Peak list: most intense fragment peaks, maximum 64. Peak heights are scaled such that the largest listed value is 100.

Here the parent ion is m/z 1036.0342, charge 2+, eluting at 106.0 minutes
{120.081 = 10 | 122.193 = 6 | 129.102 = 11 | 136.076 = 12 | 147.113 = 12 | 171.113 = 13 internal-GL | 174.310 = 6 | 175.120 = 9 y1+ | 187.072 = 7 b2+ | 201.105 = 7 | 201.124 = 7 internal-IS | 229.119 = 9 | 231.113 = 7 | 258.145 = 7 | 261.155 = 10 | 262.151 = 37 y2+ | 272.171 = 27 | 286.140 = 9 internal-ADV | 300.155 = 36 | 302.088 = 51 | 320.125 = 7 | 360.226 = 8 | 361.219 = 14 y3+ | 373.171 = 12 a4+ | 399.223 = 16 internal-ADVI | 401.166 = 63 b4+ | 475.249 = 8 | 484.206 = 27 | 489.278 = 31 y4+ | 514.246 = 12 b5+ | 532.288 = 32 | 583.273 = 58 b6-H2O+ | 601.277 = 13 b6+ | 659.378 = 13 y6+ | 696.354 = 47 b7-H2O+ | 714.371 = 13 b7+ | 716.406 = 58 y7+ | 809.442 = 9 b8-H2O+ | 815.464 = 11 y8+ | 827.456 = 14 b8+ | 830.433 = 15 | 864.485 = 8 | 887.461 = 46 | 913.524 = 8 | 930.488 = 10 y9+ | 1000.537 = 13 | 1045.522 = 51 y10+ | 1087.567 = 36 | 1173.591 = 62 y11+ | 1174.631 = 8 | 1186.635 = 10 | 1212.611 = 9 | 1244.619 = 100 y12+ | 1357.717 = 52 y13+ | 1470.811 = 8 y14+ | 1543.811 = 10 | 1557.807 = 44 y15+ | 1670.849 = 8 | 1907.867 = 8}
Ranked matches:
#1 DADVISLLAQDDVGGLQVSR (confident, 99%)
Theoretical neutral mass: 2070.0593 Da | Precursor mass error: -2.6 ppm | Matched intensity: 63% | Backbone bonds with an ion: 16 of 19 | Precursor neutral mass: 2070.054 Da

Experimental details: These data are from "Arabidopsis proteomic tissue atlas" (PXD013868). This sample is of Arabidopsis thaliana origin. The proteins had been digested by trypsin. Instrument = Q Exactive HF; fragmentation = HCD.